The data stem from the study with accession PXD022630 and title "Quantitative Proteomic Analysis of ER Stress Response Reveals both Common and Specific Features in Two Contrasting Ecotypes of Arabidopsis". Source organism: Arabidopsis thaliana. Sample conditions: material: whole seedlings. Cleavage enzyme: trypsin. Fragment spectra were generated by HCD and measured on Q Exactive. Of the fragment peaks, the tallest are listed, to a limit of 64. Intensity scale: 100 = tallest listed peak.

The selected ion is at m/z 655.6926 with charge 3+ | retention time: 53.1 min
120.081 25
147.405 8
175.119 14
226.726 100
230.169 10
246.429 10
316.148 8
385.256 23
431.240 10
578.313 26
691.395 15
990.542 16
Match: [TMT6plex]-SNFLLGEIFSQDPLR (probable, 90%)
Elemental formula: C87[13C]4H142N21[15N]O26
Mass error: -0.5 ppm
Intensity explained: 52%
Backbone bonds with an ion: 6 of 14
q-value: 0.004
Termini: one end was not made by the enzyme
Order not fixed by the main ion series: S1-N2, L5-E7, I8-D12, P13-L14
Peak identities: immonium F at 120.08; y1 at 175.12; cleaved tag at 230.17; y3 at 385.26; b2 at 431.24; b3 at 578.31; b4 at 691.40; b7 at 990.54